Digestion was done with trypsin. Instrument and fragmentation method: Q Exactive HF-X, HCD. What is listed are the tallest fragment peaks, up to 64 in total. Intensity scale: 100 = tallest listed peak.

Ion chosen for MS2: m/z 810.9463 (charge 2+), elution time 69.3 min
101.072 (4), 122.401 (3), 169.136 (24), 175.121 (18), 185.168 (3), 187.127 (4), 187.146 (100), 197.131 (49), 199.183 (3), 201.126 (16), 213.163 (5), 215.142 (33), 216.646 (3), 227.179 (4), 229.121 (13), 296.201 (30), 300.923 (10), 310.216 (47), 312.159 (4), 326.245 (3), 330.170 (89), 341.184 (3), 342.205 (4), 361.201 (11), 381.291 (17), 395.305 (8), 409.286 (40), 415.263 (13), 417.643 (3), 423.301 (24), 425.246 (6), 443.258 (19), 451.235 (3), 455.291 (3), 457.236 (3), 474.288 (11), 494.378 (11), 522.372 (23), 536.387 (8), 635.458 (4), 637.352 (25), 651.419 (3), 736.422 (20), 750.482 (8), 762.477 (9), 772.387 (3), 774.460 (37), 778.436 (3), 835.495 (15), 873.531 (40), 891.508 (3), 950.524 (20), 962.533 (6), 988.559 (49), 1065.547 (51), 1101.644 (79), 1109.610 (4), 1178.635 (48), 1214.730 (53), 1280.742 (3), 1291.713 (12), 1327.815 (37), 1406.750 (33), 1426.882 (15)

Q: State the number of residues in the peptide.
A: The peptide has 13 residues.

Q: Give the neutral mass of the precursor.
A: First m/z − 1.00728, then × 2: 1619.878 Da.

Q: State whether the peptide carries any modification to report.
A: Negative.

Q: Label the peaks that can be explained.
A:
175.121  y1
361.201  y2
474.288  y3
637.352  y4
736.422  y5
835.495  y6
950.524  y7
1065.547  y8
1178.635  y9
1291.713  y10
1406.750  y11
215.142  b2
330.170  b3
443.258  b4
197.131  b2-H2O
312.159  b3-H2O
425.246  b4-H2O
187.146  a2
415.263  a4
199.183  internal-IL-CO
201.126  internal-ID-CO
227.179  internal-IL
229.121  internal-ID
342.205  internal-IDI
455.291  internal-IDIL
457.236  internal-DILD

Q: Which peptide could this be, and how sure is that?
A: TIDILDDVVYLWR
Confidence: almost certain

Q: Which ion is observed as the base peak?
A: Ion a2 is the peak at m/z 187.146: the first 2 residues (TI), charge 1+, minus CO.

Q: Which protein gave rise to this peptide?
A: Bifunctional glycosyltransferase family 2 protein/CDP-glycerol:glycerophosphate glycerophosphotransferase (KIJ07_03210, A0ABS7V2Z5, Leuconostoc gelidum), residues 223 to 235; the same sequence is also encoded elsewhere (other genes: 1).